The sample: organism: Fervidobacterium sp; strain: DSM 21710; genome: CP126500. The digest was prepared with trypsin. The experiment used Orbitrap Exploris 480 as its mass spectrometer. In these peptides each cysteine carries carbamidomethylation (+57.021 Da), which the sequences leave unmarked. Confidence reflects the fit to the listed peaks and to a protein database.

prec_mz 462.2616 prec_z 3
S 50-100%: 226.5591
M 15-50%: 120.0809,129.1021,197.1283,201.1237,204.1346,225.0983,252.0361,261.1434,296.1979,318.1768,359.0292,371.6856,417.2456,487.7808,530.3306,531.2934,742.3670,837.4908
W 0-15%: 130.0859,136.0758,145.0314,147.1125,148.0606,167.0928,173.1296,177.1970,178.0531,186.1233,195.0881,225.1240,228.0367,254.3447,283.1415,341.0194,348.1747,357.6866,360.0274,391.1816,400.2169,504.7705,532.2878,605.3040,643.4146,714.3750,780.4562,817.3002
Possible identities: {"[Gln->pyro-Glu]-QLVSHGHILVNGK": "very strong"}
Error: +0.5 ppm; Explained intensity: 52%; Bond coverage: 11 of 12; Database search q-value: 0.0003; From protein: Small ribosomal subunit protein uS4 (rpsD, A0A172T0Q8); Observed mass: 1383.763 Da
Explained peaks:
129.1021: y1-H2O
130.0859: y1-NH3
147.1125: y1
167.0928: HG-CO internal
186.1233: y2-H2O
195.0881: HG internal
197.1283: a2
204.1346: y2
225.0983: SH internal
225.1240: b2
296.1979: a3
318.1768: y3
371.6856: b7++
400.2169: y4-NH3
417.2456: y4
487.7808: y9++
530.3306: y5
531.2934: y10++
605.3040: b6
643.4146: y6
742.3670: b7
837.4908: y8